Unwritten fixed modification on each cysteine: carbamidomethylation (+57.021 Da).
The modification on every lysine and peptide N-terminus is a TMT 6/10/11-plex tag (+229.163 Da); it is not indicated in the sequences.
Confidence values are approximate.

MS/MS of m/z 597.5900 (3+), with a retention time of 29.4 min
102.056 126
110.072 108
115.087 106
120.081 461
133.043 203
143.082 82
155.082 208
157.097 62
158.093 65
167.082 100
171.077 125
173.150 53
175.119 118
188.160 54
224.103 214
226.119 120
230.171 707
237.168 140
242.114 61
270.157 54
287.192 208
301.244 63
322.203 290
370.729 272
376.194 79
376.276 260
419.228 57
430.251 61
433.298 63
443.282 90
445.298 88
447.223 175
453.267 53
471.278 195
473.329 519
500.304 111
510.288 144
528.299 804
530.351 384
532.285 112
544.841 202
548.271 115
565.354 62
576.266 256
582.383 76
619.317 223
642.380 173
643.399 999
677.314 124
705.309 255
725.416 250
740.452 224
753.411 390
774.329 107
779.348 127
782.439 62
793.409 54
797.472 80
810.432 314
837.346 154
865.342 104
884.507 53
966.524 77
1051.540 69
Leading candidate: GCEECFCSGVSNR
Assignment confidence: confident
Molecular formula: C67[13C]4H112N21[15N]O26S3
Explained intensity: 31%
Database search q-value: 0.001
Species: Mus musculus
Observed mass: 1789.748 Da
Fragment annotation: whole tag at 230.17 | imm(F) at 120.08 | b3 at 576.27 | b4 at 705.31 | y6 at 619.32 | b1 at 287.19 | imm(C(cam)) at 133.04 | b2 at 447.22 | a5 at 837.35 | y7 at 779.35 | imm(E) at 102.06 | a4 at 677.31 | y1 at 175.12 | a3 at 548.27 | y5 at 532.29 | b5 at 865.34 | y3 at 376.19 | y1-NH3 at 158.09 | a2 at 419.23

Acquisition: Sample: Mus musculus. Experimental condition: material: skeletal muscle. The proteins underwent trypsin digestion. Instrument of acquisition: Q Exactive HF.